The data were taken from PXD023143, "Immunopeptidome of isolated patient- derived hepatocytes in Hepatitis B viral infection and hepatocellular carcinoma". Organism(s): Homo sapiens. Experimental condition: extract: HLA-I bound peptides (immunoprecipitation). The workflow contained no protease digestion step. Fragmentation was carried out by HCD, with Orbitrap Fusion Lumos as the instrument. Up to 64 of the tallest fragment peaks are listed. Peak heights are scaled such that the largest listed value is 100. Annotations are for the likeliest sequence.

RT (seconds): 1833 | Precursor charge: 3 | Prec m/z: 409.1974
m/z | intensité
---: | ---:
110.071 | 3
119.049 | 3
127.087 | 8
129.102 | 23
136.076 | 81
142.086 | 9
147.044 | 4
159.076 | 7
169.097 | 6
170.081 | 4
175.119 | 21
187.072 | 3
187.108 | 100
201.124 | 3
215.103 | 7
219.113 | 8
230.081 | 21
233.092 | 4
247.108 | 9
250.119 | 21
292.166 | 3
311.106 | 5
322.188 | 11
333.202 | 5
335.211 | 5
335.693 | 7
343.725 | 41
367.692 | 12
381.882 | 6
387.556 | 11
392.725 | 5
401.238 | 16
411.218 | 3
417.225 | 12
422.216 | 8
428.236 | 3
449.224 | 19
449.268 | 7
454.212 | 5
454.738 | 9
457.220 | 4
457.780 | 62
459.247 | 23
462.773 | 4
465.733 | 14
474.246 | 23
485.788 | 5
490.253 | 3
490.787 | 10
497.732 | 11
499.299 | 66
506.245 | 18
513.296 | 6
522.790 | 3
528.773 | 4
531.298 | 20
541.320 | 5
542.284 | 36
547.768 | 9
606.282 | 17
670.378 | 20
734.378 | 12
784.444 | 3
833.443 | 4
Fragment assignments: y1 +R = 175.119; y2 +F = 322.188; y3 +H = 459.247; y4 +M[Oxidation] = 606.282; y5 +K = 734.378; y5++ = 367.692; y6++ +Y = 449.224; y7++ +N = 506.245; b2 +DV = 215.103; y4-CH4SO = 542.284; y5-CH4SO = 670.378; y5-CH4SO++ = 335.693; y6-CH4SO = 833.443; y6-CH4SO++ = 417.225; y7-CH4SO++ = 474.246; y7-NH3++ = 497.732; a2 = 187.108; immonium H = 110.071; immonium Y = 136.076
Peptide call: DVNYKM[Oxidation]HFR, secure
Formula: C54H80N16O15S
Calculated monoisotopic mass: 1224.5710 Da
Mass error: -0.5 ppm
Matched intensity: 47%
Backbone bonds with an ion: 7 of 8
Protein match: Phosphatidylserine synthase 1 (PTDSS1, P48651)
Location: 14-22
Order not fixed by the main ion series: D1-V2